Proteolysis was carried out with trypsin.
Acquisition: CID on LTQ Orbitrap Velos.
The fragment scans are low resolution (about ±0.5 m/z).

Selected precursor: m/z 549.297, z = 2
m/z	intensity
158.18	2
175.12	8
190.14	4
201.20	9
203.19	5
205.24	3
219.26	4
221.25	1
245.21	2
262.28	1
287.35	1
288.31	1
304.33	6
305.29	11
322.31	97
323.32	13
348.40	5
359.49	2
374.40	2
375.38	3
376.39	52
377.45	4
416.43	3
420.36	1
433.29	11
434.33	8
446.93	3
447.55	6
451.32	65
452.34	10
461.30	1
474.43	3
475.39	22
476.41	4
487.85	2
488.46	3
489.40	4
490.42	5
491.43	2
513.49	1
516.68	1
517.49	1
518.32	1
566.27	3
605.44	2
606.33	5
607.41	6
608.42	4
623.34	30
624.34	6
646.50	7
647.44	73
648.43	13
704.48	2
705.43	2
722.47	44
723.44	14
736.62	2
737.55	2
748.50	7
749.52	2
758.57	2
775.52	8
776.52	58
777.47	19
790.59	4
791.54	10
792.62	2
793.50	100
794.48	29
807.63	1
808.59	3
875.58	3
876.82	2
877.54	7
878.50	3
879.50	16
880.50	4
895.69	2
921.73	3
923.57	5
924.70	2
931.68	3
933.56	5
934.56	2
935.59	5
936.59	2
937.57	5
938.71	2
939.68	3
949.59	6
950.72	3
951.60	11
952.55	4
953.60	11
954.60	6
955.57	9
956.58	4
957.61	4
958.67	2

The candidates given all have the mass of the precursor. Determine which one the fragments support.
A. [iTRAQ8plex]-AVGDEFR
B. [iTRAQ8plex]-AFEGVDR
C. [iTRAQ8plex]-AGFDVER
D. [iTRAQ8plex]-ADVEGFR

A, which is [iTRAQ8plex]-AVGDEFR. A count of matched b and y ions gives 11 for A, 6 for B, 8 for C and 9 for D.

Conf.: very strong
Peak identities:
y1-NH3: 158.18
y1: 175.12
y2-H2O: 304.33
y2-NH3: 305.29
y2: 322.31
a1: 348.40
b1: 376.39
b1 iso1: 377.45
y3-H2O: 433.29
y3: 451.32
y3 iso1: 452.34
b2: 475.39
b2 iso1: 476.41
y4: 566.27
y5-NH3: 606.33
y5: 623.34
y5 iso1: 624.34
b4: 647.44
b4 iso1: 648.43
y6-NH3: 705.43
y6: 722.47
y6 iso1: 723.44
a5: 748.50
b5: 776.52
b5 iso1: 777.47
b6: 923.57
b6 iso1: 924.70